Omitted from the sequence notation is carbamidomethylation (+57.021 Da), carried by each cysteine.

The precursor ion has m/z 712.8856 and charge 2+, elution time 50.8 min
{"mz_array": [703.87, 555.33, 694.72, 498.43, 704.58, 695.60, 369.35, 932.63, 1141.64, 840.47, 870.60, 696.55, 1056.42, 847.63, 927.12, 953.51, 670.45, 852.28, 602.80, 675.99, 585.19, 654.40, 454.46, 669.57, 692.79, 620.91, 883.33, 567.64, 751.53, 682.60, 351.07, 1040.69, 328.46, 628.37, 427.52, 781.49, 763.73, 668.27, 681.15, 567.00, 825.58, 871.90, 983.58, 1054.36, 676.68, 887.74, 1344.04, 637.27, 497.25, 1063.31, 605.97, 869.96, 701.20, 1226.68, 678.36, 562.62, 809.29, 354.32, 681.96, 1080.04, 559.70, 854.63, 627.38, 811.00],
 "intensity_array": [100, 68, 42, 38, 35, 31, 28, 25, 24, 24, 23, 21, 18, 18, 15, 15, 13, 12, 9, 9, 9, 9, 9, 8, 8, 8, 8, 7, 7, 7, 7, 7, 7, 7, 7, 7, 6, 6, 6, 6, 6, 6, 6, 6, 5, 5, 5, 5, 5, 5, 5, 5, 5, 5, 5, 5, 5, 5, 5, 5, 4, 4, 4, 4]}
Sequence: LAVTSLEGVGESTR(+6.02)
Confidence: firm
Other candidates: none close
Chemical formula: C53[13C]6H103N17O23
Intensity explained: 46%
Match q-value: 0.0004
Protein: NADPH:adrenodoxin oxidoreductase, mitochondrial (Fdxr, Q61578)
Taxon: Mus musculus
Measured neutral mass: 1423.757 Da
Residues the ladder does not order: L1-A2, E7-G8, S12-R14
Ions assigned:
y3	369.35
b5-H2O	454.46
y4	498.43
y5	555.33
b6	585.19
y12++	620.91
y6	654.40
prec-H2O++	703.87
y8	840.47
b9	870.60
y9	953.51
y10	1040.69
b11	1056.42
y11	1141.64
b13-H2O	1226.68

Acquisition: Sample organism: Mus musculus. Sample conditions: strain: TtT/GF; material: cultured cells; silac mix: vehicle (light) and TGFβ (heavy); fraction: fraction 4. The peptides result from digestion with trypsin. Data acquired on LTQ Orbitrap. Fragment masses are of low resolution, good to about 0.5 m/z.